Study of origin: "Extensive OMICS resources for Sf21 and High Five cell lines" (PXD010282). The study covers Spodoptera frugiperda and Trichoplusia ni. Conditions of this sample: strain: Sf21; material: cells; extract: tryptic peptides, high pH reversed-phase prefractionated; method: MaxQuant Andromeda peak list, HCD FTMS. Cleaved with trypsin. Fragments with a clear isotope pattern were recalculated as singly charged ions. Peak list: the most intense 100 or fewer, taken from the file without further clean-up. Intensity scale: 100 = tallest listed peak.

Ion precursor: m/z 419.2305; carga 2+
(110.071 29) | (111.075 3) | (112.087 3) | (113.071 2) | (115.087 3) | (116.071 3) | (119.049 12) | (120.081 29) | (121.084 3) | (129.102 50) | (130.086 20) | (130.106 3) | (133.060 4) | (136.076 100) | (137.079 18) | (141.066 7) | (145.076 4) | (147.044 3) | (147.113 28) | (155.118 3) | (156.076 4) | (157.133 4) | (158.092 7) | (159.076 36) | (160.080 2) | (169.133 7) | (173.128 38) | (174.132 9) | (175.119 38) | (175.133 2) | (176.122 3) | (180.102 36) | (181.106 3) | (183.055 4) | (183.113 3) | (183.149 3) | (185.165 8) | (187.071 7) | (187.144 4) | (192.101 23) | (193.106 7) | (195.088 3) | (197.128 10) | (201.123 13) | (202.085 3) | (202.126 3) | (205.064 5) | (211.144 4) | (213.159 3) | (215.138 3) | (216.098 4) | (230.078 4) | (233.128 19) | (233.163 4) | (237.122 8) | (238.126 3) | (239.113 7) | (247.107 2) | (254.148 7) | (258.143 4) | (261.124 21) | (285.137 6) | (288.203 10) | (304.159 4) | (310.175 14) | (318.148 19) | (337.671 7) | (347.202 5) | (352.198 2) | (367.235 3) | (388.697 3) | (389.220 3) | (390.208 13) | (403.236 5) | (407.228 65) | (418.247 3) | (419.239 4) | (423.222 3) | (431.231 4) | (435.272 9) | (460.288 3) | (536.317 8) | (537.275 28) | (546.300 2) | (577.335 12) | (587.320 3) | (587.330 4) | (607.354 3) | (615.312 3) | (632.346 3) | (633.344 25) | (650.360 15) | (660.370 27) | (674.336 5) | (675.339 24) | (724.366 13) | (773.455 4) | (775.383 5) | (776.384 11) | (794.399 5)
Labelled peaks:
136.076 imm. Y
407.228 y3
129.102 y1-H2O
147.113 y1
660.370 y6-CH4SO
261.124 b2
130.086 y1-NH3
318.148 b3
233.128 a2
137.079 imm. Y M+1
310.175 y2
724.366 y6
577.335 y5
197.128 b2-CH4SO
254.148 b3-CH4SO
403.236 a4
431.231 b4
367.235 b4-CH4SO
389.220 y3-H2O
130.106 y1-H2O M+1
First choice: IM[Oxidation]GLPYK
Posterior probability: 99%
Mods: oxidation on M2 | Molecular formula: C39H64N8O10S | Theoretical neutral mass: 836.4466 Da | Error: -0.2 ppm | Matched intensity: 40% | Cleavages seen: 6 of 6 | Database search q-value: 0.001 | Protein match: Probable RNA-binding protein 19 (LOC118269114, A0A9R0D4J2) | Taxon: Spodoptera frugiperda